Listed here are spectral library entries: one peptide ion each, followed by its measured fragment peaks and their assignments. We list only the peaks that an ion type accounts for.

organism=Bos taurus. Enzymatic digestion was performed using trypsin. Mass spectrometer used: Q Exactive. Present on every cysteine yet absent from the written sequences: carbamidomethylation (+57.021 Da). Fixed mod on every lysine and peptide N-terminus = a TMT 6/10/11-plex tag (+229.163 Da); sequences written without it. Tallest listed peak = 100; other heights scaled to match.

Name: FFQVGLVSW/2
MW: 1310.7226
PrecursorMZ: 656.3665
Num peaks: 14
120.081 34 immonium F
159.092 50 immonium W
187.087 11 y1-H2O
205.097 79 y1
230.171 51 intact tag
292.130 67 y2
377.240 25 b1
524.308 16 b2
652.368 72 b3
751.434 24 b4
808.457 100 b5
893.548 26 a6
921.544 54 b6
1020.600 14 b7
Assignment confidence: confident

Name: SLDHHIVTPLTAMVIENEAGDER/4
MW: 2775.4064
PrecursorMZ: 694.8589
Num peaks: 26
102.055 15 immonium E
104.053 52 immonium M
110.071 79 immonium H
175.119 53 y1
230.170 85 intact tag
304.162 100 y2
383.229 14 int(PLTA)
410.219 51 b5^2
466.761 41 b6^2
476.209 22 y4
516.295 33 b7^2
545.313 40 b3
547.247 33 y5
557.814 65 b8-H2O^2
566.820 47 b8^2
671.887 22 b10^2
682.373 26 b4
713.407 75 b11-H2O^2
722.406 14 b11^2
748.926 60 b12-H2O^2
757.931 51 b12^2
790.331 50 y7
823.451 26 b13^2
902.353 15 y8-NH3
919.373 40 y8
1031.580 17 b7
Assignment confidence: confident

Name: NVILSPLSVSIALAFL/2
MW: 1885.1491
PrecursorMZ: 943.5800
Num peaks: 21
120.080 25 immonium F
183.149 8 int(PL-CO)
185.128 12 int(IA)
187.107 7 int(SV)
201.123 9 int(LS)
211.144 9 int(PL)
230.170 8 intact tag
272.159 7 int(SIA)
279.169 9 y2
280.165 35 int(LSP-H2O)
298.176 16 int(LSP)
443.281 17 b2
556.365 30 b3
669.449 48 b4
738.471 22 b5-H2O
756.481 100 b5
966.618 28 b7
1035.638 24 b8-H2O
1053.654 12 b8
1221.739 28 b10-H2O
1239.754 8 b10
Assignment confidence: confident